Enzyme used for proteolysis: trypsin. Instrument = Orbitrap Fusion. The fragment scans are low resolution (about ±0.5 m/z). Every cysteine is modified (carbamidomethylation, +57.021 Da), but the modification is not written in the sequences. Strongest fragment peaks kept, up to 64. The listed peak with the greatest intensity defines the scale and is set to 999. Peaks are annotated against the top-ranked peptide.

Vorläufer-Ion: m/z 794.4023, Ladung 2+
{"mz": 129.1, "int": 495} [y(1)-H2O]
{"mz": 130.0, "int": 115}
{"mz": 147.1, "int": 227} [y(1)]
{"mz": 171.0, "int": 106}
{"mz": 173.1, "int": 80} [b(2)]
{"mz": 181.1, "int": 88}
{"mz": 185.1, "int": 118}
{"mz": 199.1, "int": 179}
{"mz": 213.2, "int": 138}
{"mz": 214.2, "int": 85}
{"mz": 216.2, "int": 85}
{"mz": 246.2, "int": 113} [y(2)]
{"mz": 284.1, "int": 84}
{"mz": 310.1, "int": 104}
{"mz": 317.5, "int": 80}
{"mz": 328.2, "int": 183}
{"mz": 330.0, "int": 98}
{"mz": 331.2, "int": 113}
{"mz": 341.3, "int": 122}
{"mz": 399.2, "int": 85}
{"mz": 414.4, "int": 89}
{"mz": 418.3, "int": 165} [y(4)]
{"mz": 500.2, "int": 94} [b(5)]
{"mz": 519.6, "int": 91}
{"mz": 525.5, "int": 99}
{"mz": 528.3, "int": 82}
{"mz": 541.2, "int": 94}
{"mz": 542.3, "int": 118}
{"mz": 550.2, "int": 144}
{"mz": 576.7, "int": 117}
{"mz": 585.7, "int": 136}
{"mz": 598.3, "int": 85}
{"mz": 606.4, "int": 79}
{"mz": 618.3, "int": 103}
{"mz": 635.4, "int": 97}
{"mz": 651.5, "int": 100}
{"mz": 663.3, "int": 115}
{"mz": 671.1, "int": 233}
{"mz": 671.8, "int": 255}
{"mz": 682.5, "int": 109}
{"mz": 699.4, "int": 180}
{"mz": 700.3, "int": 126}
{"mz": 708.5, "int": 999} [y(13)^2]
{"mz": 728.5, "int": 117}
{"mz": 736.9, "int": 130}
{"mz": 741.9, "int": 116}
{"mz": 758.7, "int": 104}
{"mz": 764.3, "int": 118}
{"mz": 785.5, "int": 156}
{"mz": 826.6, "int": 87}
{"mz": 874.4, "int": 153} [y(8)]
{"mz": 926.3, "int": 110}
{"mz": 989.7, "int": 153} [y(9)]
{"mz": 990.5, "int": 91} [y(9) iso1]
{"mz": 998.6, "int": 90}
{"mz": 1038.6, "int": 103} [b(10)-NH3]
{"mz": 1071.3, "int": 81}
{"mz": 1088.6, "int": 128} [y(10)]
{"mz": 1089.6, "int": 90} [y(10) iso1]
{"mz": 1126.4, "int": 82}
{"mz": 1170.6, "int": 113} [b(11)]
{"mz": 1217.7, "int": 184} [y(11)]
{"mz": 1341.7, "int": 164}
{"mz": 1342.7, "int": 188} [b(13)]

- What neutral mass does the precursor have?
  Evaluating 2 × (m/z − 1.00728) gives 1586.790 Da.

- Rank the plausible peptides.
  ATPTEVDANRDTAVK, near certain, 99%

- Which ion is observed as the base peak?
  m/z: 708.5 | Ion: y(13)^2 | Description: the last 13 residues (PTEVDANRDTAVK), charge 2+

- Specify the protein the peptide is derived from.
  Histidinol dehydrogenase (MSMEI_1967, I7FI31), residues 8 to 22.

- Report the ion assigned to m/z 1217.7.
  m/z 1217.7, ion y(11), the last 11 residues (EVDANRDTAVK), charge 1+.